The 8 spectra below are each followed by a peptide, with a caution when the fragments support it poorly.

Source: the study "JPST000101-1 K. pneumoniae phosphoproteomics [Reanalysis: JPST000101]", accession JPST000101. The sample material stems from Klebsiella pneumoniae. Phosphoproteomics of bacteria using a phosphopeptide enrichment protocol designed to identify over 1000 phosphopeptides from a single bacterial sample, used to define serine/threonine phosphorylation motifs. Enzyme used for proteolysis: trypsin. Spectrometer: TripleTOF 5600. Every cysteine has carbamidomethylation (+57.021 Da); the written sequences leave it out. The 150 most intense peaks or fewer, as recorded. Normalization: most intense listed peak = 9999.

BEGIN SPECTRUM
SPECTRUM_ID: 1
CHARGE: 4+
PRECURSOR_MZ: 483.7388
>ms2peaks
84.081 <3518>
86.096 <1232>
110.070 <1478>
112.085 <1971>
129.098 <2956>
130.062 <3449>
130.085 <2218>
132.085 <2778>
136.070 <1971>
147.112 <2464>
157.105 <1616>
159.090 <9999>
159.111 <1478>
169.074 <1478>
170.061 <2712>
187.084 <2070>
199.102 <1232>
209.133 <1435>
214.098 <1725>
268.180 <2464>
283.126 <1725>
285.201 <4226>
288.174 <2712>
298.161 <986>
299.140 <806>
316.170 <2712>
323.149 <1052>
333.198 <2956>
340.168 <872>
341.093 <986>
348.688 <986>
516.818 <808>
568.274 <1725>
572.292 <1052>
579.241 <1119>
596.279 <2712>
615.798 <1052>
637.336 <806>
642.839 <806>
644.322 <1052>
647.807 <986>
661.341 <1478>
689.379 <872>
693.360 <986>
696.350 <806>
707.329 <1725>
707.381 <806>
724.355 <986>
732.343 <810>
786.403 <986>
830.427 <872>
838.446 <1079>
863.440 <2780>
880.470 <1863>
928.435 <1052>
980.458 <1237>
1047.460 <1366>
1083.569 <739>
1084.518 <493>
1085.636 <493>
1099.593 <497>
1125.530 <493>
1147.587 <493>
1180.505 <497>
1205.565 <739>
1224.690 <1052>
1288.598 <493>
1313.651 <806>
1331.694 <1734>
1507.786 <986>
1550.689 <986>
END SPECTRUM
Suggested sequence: RKPY(ph)VRPM(ox)TSTWWK
Certainty: very likely, 90%
PTMs: phosphorylation on Y4 and oxidation on M8 | Formula: C86H131N24O23PS | Monoisotopic mass: 1930.9277 Da | Mass error: -0.8 ppm | Explained intensity: 38% | Bonds covered: 7 of 13
Fragment ions:
84.081  immonium K-NH3
130.085  y1-NH3+
147.112  y1+
159.090  immonium W
268.180  b2-NH3+
285.201  b2+
316.170  y2-NH3+
333.198  y2+
596.279  y9-NH3++
647.807  b10-H2O++
707.329  b11++
724.355  b5+
863.440  b6-NH3+
880.470  b6+
1550.689  y11+

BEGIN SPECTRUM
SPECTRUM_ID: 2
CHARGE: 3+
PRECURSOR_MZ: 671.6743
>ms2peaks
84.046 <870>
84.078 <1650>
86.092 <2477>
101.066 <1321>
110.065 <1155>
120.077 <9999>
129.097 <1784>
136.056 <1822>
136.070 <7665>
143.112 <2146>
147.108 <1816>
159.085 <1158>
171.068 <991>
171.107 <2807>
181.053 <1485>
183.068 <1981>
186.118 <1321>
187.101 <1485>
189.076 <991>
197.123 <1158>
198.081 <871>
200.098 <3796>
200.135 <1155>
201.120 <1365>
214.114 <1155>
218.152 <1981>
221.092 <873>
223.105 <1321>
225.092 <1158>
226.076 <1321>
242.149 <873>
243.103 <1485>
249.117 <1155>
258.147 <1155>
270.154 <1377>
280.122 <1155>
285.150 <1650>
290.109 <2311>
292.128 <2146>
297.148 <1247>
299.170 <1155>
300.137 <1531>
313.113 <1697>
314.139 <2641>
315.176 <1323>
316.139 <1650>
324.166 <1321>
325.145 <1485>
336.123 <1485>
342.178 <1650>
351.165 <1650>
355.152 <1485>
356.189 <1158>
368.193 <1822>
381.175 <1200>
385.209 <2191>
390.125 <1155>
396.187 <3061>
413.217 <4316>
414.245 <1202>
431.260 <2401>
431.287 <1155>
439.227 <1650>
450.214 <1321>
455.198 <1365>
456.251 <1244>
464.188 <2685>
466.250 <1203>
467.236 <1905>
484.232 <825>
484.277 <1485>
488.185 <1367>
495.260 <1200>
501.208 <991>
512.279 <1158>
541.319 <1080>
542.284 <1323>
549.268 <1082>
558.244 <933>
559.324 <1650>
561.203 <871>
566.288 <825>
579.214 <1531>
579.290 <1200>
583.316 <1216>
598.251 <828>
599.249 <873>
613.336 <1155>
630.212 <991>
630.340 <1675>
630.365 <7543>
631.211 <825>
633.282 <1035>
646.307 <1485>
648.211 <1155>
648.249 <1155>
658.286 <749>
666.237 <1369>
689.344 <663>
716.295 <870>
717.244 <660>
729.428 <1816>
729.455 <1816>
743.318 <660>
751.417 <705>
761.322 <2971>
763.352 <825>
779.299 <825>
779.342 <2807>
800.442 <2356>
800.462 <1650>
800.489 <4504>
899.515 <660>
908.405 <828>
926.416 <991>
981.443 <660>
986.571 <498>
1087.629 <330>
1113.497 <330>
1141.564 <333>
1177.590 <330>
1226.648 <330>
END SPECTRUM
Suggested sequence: N(deam)GYQDSLFTSVAVAQNVAK
Certainty: near certain, 98%
PTMs: deamidation on N1 | Formula: C88H137N23O31 | Monoisotopic mass: 2011.9851 Da | Mass error: +7.9 ppm | Explained intensity: 20% | Bonds covered: 13 of 18
Fragment ions:
84.046  immonium Q-NH3
101.066  y2-NH3++
201.120  y2-NH3+
218.152  y2+
336.123  b3+
414.245  y4-NH3+
431.260  y4+
464.188  b4+
542.284  y5-NH3+
559.324  y5+
561.203  b5-H2O+
579.214  b5+
613.336  y6-NH3+
630.365  y6+
666.237  b6+
729.428  y7+
761.322  b7-H2O+
779.342  b7+
800.462  y8+
986.571  y10+
1087.629  y11+

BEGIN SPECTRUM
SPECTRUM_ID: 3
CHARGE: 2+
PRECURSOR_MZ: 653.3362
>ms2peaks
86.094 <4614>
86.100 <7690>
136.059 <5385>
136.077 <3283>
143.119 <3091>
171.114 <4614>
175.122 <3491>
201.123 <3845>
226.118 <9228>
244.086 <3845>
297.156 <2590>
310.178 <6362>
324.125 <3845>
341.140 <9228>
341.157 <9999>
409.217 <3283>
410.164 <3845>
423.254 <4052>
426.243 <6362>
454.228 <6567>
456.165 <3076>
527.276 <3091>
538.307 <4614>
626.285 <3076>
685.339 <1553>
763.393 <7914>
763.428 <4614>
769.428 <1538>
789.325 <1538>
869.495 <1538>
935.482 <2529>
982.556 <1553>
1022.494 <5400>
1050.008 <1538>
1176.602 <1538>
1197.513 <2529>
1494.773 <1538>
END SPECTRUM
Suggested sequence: VALSGDPQDIYK
Certainty: likely, 80%
Alternatives: none of these - long shot, 20%
Fragment ions:
86.094  immonium L/I
136.077  immonium Y
143.119  a2+
171.114  b2+
310.178  y2+
423.254  y3+
763.393  y6+
1022.494  y9+

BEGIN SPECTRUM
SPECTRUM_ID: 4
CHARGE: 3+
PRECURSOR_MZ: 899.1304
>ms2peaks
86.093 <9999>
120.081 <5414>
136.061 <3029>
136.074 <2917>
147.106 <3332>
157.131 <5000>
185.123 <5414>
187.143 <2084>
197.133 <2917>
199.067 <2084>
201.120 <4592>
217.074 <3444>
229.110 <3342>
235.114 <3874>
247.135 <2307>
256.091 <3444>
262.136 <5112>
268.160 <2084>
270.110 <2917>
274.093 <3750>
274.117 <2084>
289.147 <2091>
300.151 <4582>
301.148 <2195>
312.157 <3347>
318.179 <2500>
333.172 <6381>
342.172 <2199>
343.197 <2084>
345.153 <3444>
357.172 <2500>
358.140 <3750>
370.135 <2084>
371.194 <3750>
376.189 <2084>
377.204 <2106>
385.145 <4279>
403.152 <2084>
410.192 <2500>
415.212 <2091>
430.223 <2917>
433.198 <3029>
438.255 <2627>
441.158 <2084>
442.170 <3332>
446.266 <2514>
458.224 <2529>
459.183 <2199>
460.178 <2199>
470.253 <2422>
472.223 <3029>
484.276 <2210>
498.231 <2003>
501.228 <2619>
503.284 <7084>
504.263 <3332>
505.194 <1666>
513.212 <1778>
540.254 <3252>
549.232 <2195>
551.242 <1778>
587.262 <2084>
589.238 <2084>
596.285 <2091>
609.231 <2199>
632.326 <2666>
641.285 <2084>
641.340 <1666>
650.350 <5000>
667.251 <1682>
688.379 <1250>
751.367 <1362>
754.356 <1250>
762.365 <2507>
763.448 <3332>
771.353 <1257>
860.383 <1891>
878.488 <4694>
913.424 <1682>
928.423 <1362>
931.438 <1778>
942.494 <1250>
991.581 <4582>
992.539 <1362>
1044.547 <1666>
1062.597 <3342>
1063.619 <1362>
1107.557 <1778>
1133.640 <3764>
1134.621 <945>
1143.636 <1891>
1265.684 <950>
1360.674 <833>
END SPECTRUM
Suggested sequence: AIADSEGFSIAGGGDTLAAIDLFGIADK
Certainty: very likely, 90%
PTMs: none | Formula: C119H187N29O42 | Monoisotopic mass: 2694.3388 Da | Mass error: +11.3 ppm | Explained intensity: 24% | Bonds covered: 11 of 27
Fragment ions:
120.081  immonium F
157.131  a2+
262.136  y2+
333.172  y3+
343.197  a4+
371.194  b4+
376.189  DLF internal
446.266  y4+
458.224  b5+
503.284  y5+
587.262  b6+
650.350  y6+
763.448  y7+
860.383  b9-H2O+
1062.597  y10+
1133.640  y11+

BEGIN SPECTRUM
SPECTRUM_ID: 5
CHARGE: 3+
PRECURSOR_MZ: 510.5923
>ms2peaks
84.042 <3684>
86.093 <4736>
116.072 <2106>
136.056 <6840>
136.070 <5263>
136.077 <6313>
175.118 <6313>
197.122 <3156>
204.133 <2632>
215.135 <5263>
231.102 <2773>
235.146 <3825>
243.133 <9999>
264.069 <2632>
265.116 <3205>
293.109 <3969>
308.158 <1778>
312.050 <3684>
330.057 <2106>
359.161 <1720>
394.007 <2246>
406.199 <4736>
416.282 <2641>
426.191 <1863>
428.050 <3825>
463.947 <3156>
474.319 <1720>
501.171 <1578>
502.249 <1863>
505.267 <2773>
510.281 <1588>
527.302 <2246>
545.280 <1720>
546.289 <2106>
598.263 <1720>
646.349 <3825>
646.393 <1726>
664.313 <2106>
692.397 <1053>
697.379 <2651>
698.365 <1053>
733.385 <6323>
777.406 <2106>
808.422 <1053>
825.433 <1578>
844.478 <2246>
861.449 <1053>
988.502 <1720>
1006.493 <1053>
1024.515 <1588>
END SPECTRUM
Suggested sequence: IEYVYQSTEQLR as its M+1 isotope
Certainty: very likely, 95%
PTMs: none | Formula: C68H105N17O23 | Monoisotopic mass: 1527.7569 Da | Explained intensity: 31% | Bonds covered: 7 of 11
Fragment ions:
136.077  immonium Y
175.118  y1+
243.133  b2+
406.199  b3+
505.267  b4+
527.302  y4-H2O+
646.349  y5+
733.385  y6+
861.449  y7+
1006.493  y8-H2O+
1024.515  y8+

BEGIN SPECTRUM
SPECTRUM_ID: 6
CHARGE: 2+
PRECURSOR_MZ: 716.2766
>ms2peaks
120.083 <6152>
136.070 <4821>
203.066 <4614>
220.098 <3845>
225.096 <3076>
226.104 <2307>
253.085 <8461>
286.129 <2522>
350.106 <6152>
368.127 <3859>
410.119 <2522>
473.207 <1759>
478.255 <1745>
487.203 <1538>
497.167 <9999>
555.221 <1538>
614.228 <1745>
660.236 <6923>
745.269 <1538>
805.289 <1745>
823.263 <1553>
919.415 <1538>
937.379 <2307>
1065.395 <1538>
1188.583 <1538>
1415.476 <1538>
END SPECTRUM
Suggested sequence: DHDEYYNQFSN
Certainty: likely, 70%
Alternatives: none of these - long shot, 30%
Fragment ions:
120.083  immonium F
203.066  y2-NH3+
225.096  a2+
350.106  b3-H2O+
368.127  b3+
497.167  b4+
660.236  b5+
805.289  b6-H2O+
1065.395  b8+

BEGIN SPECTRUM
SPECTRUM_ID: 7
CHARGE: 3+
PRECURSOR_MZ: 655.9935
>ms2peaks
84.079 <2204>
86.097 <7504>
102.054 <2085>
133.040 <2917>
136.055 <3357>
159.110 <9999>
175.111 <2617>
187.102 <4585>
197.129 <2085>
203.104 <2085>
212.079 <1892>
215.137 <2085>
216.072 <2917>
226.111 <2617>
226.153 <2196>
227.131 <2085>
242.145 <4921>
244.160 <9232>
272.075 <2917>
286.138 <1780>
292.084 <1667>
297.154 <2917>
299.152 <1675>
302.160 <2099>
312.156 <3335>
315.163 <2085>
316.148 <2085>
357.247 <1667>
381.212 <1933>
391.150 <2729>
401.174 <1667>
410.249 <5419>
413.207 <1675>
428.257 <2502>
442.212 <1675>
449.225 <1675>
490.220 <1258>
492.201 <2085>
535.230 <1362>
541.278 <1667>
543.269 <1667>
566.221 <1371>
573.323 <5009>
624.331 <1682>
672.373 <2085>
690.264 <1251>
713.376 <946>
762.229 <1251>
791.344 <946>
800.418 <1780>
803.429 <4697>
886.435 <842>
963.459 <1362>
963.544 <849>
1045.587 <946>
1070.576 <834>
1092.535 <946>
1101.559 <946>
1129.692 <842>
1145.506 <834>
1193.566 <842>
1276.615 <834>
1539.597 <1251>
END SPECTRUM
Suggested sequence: SVAGLMITTECMVTDLPK
Certainty: very likely, 90%
PTMs: only the fixed ones | Formula: C83H144N20O28S3 | Monoisotopic mass: 1964.9621 Da | Mass error: -1.7 ppm | Explained intensity: 40% | Bonds covered: 9 of 17
Fragment ions:
84.079  immonium K-NH3
86.097  immonium L/I
102.054  immonium E
159.110  a2+
226.153  y2-H2O+
244.160  y2+
297.154  b4-H2O+
315.163  b4+
316.148  VTD internal
357.247  y3+
428.257  b5+
541.278  b6-H2O+
573.323  y5+
672.373  b7+
803.429  y7+
963.459  y8+
1193.566  y10+

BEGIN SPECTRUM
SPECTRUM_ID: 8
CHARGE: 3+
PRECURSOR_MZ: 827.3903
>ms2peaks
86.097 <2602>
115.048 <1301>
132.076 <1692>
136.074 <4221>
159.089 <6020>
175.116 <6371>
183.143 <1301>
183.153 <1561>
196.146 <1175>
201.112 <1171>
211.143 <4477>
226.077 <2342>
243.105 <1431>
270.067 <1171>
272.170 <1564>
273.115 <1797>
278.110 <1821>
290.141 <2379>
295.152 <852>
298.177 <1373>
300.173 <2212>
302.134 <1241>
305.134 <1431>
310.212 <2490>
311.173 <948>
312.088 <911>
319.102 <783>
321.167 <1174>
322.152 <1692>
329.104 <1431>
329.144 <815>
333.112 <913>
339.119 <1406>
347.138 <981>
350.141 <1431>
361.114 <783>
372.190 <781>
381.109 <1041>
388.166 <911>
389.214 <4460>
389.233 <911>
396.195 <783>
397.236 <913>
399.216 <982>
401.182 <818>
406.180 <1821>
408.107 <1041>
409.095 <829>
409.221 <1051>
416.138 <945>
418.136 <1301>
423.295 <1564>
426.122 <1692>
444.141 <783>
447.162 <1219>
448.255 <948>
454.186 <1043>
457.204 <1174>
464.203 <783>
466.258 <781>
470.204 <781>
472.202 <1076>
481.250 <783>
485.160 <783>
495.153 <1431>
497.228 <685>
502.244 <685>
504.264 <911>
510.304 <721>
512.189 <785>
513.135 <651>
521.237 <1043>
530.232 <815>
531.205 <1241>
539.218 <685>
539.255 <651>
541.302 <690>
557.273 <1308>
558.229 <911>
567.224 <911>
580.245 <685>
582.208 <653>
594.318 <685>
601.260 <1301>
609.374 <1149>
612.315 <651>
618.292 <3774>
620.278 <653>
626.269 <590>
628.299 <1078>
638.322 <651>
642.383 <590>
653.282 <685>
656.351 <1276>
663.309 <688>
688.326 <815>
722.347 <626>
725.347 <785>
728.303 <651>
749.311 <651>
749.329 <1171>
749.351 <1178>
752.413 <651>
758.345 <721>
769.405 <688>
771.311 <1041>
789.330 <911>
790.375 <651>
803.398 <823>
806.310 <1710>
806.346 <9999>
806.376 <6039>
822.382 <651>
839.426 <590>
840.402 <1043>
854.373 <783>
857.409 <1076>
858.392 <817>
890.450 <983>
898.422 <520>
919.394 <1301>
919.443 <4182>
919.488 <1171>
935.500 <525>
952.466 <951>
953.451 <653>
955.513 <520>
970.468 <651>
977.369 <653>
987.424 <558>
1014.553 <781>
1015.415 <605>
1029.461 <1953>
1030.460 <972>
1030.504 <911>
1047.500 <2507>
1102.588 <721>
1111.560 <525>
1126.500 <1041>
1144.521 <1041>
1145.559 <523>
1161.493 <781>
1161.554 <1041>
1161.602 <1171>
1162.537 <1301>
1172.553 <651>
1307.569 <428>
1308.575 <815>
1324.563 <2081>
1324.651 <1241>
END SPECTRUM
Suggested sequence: SNN(deam)GSSPLVLWYNQLGMNDVDR
Certainty: toss-up, 60%
Alternatives: SN(deam)NGSSPLVLWYNQLGMNDVDR - long shot, 25%; none of these - long shot, 15%
Localization is not certain.
Fragment ions for the leading candidate:
86.097  immonium L/I
136.074  immonium Y
159.089  immonium W
175.116  y1+
273.115  y2-NH3+
290.141  y2+
298.177  SPL internal
310.212  PLV internal
372.190  y3-NH3+
389.214  y3+
444.141  b5-NH3+
601.260  y5-NH3+
618.292  y5+
749.329  y6+
758.345  b8+
789.330  y7-NH3+
803.398  y13-H2O++
806.346  y7+
857.409  b9+
919.443  y8+
952.466  b10-H2O+
953.451  b10-NH3+
1029.461  y9-H2O+
1030.460  y9-H2O+ isotope
1047.500  y9+
1144.521  y10-NH3+
1161.554  y10+
1307.569  y11-NH3+